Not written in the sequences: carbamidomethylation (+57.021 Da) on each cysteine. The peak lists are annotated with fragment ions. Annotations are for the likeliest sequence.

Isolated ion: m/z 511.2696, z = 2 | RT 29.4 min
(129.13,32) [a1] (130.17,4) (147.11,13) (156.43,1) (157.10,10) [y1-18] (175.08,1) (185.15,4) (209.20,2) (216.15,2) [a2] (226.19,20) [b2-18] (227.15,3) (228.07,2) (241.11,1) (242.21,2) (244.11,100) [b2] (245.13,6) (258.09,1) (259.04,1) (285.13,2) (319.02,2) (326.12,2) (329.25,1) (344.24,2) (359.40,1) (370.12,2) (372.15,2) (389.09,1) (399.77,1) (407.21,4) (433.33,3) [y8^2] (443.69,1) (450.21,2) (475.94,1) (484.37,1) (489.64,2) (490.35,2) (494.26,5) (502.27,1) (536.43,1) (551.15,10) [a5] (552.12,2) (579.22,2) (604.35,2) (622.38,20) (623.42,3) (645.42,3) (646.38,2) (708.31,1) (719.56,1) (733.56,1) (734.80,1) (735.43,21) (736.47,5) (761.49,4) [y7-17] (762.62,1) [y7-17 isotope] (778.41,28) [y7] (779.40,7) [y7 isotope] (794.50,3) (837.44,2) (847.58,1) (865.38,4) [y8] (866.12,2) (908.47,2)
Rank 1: RSTHPNPGR
Estimated confidence: 0.85
Calculated monoisotopic mass: 1020.5213 Da
Precursor mass error: +3.2 ppm
Intensity explained: 59%
Cleavages seen: 2 of 8
Observed mass: 1020.525 Da

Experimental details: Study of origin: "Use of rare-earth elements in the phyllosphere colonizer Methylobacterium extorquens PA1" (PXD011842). This one is from Methylorubrum extorquens PA1. Sample conditions: strain: PA1; material: bacterial cells. Proteins were digested with trypsin. Instrument: Orbitrap Fusion, HCD. Fragment m/z values are accurate only to about 0.5.